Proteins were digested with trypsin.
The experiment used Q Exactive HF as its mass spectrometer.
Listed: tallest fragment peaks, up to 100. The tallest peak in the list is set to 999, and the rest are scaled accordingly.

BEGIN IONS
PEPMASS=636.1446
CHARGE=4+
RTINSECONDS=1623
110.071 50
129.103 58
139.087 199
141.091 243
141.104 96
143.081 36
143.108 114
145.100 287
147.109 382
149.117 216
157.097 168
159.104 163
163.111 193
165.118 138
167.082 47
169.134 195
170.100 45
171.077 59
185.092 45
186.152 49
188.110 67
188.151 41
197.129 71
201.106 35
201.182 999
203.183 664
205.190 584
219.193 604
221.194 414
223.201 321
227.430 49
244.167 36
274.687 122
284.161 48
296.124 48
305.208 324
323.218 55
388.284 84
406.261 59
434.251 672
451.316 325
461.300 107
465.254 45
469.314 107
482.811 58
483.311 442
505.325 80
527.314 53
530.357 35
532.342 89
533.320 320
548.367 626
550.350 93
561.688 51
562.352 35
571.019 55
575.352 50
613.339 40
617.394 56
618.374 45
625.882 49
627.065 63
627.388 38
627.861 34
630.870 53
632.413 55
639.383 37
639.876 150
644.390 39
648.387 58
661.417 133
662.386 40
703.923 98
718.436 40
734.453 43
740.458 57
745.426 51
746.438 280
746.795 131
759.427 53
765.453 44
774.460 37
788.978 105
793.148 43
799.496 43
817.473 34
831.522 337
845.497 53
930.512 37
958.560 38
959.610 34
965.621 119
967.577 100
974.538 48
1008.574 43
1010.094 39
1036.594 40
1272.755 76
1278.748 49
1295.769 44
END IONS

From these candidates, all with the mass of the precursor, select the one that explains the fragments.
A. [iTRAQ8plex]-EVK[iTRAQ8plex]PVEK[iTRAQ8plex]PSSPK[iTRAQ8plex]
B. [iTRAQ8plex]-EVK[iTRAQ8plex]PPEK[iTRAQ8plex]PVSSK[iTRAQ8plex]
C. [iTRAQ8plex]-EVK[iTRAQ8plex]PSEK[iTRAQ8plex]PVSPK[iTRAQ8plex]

Candidate C: [iTRAQ8plex]-EVK[iTRAQ8plex]PSEK[iTRAQ8plex]PVSPK[iTRAQ8plex].

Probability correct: 99%
Explained peaks:
274.687 → y2^2
284.161 → int. PVS
305.208 → intact tag
406.261 → a1
434.251 → b1
451.316 → y1
483.311 → b3^2
505.325 → a2
530.357 → y2-18
533.320 → b2
548.367 → y2
571.019 → b7^3
575.352 → b5^2
617.394 → y3-18
618.374 → y3-17
630.870 → b6-18^2
632.413 → y6^2
639.876 → b6^2
734.453 → y4
740.458 → y8^2
788.978 → y9^2
831.522 → y5
965.621 → b3
1278.748 → b6